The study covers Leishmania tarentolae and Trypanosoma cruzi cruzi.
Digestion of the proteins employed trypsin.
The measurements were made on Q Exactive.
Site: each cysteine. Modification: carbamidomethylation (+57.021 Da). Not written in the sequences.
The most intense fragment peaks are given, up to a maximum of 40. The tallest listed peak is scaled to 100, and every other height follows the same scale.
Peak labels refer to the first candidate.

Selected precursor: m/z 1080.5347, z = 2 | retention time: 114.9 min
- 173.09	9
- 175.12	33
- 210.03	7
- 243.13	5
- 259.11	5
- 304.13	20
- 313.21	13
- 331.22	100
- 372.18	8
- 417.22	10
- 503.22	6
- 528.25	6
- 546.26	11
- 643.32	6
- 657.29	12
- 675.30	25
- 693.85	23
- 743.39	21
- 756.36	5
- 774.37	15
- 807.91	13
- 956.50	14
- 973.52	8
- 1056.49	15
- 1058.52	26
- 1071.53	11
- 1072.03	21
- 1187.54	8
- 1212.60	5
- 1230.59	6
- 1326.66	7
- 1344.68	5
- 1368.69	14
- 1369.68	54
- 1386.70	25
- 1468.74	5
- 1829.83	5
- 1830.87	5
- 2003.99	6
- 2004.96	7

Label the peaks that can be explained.
175.12 y1 +R, 331.22 y2 +R, 973.52 y8, 1386.70 y12, 693.85 y12++, 743.39 y13++ +V, 807.91 y14++ +E, 173.09 b2 +TA, 304.13 b3 +M, 417.22 b4 +L, 546.26 b5 +E, 675.30 b6 +E, 774.37 b7 +V, 1187.54 b11, 1829.83 b17, 313.21 y2-H2O, 956.50 y8-NH3, 1368.69 y12-H2O, 1369.68 y12-NH3, 1468.74 y13-NH3, 528.25 b5-H2O, 657.29 b6-H2O, 756.36 b7-H2O, 1071.53 precursor-H2O++, 1072.03 precursor-NH3++, 243.13 int(LE), 372.18 int(LEE), 503.22 int(MLEE)

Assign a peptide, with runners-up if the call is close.
* TAMLEEVPANMPVTMVDRR - confident, 99%

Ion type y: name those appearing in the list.
y1, y2, y8, y12, y13 and y14.